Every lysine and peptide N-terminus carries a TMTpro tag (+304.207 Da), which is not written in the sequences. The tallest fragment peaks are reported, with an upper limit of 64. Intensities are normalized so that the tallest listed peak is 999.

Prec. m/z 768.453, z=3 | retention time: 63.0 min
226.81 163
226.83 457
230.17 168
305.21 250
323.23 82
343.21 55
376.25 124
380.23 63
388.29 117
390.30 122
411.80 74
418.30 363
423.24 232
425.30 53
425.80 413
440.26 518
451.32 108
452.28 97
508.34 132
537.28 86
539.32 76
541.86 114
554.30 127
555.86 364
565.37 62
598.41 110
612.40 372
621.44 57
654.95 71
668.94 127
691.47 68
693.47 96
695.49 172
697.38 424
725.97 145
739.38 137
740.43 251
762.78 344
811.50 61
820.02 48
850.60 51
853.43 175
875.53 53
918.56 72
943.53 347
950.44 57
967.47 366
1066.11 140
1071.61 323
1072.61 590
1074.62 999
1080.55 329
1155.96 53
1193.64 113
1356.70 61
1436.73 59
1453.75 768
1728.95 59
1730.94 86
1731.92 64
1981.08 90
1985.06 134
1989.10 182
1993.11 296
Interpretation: IKPYLLNNGQNPPAR
Estimated confidence: 99%
Modified residues: only the fixed ones
Elemental formula: C92[13C]14H173N25[15N]4O27
Monoisotopic mass: 2302.3407 Da
Matched intensity: 49%
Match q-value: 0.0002
Precursor neutral mass: 2302.337 Da
Order taken from the database: P13-R15
Identified fragments: 305.21 intact tag, 343.21 y_3, 390.30 a_1, 418.30 b_1, 423.24 y_4-NH3, 425.80 b_2++, 440.26 y_4, 537.28 y_5-NH3, 554.30 y_5, 555.86 b_4++, 612.40 b_5++, 668.94 b_6++, 725.97 b_7++, 739.38 y_7, 762.78 parent-NH3+++, 811.50 b_9++, 850.60 b_2, 853.43 y_8, 875.53 b_10++, 943.53 y_14++, 950.44 y_9-NH3, 967.47 y_9, 1080.55 y_10, 1193.64 y_11, 1356.70 y_12, 1436.73 y_13-NH3, 1453.75 y_13

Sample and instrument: The proteins were cleaved with trypsin. The measurements were made on Orbitrap Fusion Lumos.